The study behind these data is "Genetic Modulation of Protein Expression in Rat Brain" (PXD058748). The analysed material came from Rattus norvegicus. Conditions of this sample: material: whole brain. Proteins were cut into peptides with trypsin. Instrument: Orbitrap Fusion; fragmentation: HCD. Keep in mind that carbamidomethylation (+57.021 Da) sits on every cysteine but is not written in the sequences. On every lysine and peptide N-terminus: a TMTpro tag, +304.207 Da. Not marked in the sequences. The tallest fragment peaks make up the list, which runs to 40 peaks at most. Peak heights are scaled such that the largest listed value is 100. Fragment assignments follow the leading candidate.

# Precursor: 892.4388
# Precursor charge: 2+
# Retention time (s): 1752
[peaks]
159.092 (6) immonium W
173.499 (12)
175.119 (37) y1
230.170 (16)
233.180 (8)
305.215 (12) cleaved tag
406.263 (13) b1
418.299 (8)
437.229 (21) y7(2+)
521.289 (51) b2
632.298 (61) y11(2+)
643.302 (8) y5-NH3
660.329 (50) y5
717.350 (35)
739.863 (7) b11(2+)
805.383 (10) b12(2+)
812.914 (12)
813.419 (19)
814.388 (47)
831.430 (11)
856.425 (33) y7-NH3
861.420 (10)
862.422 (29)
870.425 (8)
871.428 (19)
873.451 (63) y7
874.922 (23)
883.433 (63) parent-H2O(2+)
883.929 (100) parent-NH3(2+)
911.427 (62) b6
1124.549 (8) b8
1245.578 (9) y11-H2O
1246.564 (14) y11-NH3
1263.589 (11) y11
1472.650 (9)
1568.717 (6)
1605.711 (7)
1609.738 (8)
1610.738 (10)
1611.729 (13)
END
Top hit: TDSTSDGRPAWMR (high)
PTMs: only the fixed ones
Source protein: Cytoplasmic dynein 1 heavy chain 1 (Dync1h1, M0R9X8)
Position in protein: 4366-4378
Organism: Rattus norvegicus
Observed mass: 1782.863 Da
Order not shown by the fragments: S3-D6, G7-R8, P9-W11